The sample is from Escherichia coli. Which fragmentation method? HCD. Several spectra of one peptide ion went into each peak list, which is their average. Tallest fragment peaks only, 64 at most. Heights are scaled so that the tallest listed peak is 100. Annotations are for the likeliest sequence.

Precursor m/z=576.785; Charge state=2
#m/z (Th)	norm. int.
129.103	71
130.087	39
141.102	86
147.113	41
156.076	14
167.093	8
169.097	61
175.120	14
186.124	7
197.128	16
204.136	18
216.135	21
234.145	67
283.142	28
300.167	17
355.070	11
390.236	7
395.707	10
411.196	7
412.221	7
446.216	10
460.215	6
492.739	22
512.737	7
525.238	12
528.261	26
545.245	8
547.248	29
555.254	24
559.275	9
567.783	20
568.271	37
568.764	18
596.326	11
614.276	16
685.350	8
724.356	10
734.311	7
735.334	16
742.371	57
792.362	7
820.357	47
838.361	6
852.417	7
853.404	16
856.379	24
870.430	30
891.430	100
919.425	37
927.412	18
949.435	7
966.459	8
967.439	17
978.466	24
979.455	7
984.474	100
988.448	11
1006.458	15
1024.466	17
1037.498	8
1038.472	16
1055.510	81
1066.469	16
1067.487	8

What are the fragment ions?
412.22 (y4) | 685.35 (y7 +SSV) | 742.37 (y8 +G) | 870.43 (y9 +Q) | 492.74 (y10²⁺ +N) | 1055.51 (y11 +A) | 528.26 (y11²⁺) | 169.10 (b2 +PA) | 283.14 (b3 +N) | 411.20 (b4 +Q) | 555.25 (b6 +GS) | 984.47 (b11) | 724.36 (y8-H2O) | 852.42 (y9-H2O) | 853.40 (y9-NH3) | 1037.50 (y11-H2O) | 966.46 (b11-H2O) | 141.10 (a2) | 567.78 (precursor-H2O²⁺) | 568.27 (precursor-NH3²⁺) | 568.76 (precursor-NH3²⁺ 13C)

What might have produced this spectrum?
* PANQGSSVGVSK, carrying a sodium ion in place of a proton (+21.982 Da) at an undetermined site (99%)

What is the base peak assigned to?
m/z 984.474 represents b11, namely the first 11 residues (PANQGSSVGVS), charge 1+.